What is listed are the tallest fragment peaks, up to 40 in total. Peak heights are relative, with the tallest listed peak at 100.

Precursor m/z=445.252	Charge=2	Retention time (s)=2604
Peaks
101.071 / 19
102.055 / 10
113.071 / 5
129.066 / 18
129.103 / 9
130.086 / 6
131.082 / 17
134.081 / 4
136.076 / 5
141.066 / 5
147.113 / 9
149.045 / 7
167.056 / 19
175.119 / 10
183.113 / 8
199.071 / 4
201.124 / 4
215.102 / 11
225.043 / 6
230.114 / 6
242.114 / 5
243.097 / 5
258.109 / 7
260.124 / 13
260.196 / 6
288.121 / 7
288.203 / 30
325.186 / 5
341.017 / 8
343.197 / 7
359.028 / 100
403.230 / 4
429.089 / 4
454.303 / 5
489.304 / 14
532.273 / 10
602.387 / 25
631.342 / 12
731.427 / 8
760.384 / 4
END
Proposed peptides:
* (+57.02)-TELTQIK, probability 0.75
* TE(+57.02)LTQIK, probability 0.10
* anything else, probability 0.15
Too few site-determining ions to place the modification firmly.
Protein match: RNA-binding protein Raly (RALY, Q9UKM9) | Location: 192-198 | Measured neutral mass: 888.489 Da
Annotated peaks, taking the likeliest candidate:
* 147.113 = y1
* 260.196 = y2
* 489.304 = y4
* 602.387 = y5
* 731.427 = y6
* 288.121 = b2
* 129.103 = y1-H2O
* 130.086 = y1-NH3
* 131.082 = a1
* 260.124 = a2
* 325.186 = LTQ-H2O internal
* 343.197 = LTQ internal
* 101.071 = imm(Q)
* 102.055 = imm(E)

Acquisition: Organism: Homo sapiens. Sample conditions: material: CD4+ T helper cells (TH0 culture); treatment: UV crosslinking; extract: oligo-dT RNA interactome capture eluate, RNase treated. The digesting enzyme was trypsin. The instrument in this experiment was Q Exactive HF; ions were fragmented by HCD.